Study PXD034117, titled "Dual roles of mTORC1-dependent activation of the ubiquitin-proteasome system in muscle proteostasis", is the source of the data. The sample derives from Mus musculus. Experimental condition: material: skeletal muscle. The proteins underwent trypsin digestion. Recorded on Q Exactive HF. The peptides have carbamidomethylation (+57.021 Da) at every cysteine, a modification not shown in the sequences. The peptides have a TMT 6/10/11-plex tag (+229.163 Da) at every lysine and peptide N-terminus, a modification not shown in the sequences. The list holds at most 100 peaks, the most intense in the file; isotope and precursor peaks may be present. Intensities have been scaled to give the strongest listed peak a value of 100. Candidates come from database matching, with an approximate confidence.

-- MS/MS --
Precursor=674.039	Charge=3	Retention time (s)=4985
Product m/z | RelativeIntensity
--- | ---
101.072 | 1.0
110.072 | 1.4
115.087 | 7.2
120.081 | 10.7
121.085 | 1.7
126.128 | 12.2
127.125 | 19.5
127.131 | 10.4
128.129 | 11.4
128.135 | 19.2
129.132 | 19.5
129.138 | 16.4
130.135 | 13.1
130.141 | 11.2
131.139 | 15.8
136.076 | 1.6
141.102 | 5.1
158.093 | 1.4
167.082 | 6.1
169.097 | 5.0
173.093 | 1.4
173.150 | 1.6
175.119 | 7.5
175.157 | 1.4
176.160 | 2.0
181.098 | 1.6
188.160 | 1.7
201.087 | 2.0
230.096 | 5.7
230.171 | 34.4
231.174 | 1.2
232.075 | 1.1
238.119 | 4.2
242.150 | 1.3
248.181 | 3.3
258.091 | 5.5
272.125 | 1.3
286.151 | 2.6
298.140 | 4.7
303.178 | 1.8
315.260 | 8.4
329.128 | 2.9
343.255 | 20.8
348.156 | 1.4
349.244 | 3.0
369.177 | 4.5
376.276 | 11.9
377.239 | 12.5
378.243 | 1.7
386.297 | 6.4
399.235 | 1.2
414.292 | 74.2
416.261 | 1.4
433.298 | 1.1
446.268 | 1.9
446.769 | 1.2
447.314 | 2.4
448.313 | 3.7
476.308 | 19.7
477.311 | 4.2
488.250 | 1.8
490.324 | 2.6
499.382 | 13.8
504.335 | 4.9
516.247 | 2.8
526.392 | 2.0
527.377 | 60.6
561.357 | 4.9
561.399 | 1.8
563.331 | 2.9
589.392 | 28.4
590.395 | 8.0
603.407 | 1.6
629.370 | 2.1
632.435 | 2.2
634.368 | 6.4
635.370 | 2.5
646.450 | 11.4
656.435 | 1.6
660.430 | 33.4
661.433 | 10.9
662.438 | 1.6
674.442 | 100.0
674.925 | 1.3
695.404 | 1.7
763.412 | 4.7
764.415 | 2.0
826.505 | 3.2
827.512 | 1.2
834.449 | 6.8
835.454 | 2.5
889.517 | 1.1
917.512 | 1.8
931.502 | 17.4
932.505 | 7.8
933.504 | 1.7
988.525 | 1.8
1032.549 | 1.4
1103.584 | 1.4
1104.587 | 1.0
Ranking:
- FVLAPCATPAEAFIQR | 0.99
Calculated mass: 2019.0815 Da; From protein: Protein arginine methyltransferase NDUFAF7, mitochondrial (Ndufaf7, Q9CWG8); Residues: 245-260; Precursor neutral mass: 2019.095 Da; Residues the ladder does not order: P5-C6
Labelled peaks: 101.072 Imm-Q, 120.081 Imm-F, 121.085 Imm-F M+1, 126.128 reporter ion, 127.125 reporter ion, 127.131 reporter ion, 128.129 reporter ion, 128.135 reporter ion, 129.132 reporter ion, 129.138 reporter ion, 130.135 reporter ion, 130.141 reporter ion, 131.139 reporter ion, 158.093 y1-NH3, 175.119 y1, 230.171 cleaved tag, 231.174 cleaved tag M+1, 272.125 internal AEA, 286.151 y2-NH3, 298.140 internal PAE, 303.178 y2, 329.128 internal APC, 348.156 internal EAF, 349.244 a1, 369.177 internal PAEA, 377.239 b1, 378.243 b1 M+1, 399.235 y3-NH3, 416.261 y3, 448.313 a2, 476.308 b2, 477.311 b2 M+1, 516.247 internal PAEAF, 561.399 a3, 563.331 y4, 589.392 b3, 590.395 b3 M+1, 632.435 a4, 634.368 y5, 635.370 y5 M+1, 660.430 b4, 661.433 b4 M+1, 662.438 b4 M+2, 763.412 y6, 764.415 y6 M+1, 834.449 y7, 835.454 y7 M+1, 889.517 a6, 917.512 b6, 931.502 y8, 932.505 y8 M+1, 933.504 y8 M+2, 1032.549 y9, 1103.584 y10, 1104.587 y10 M+1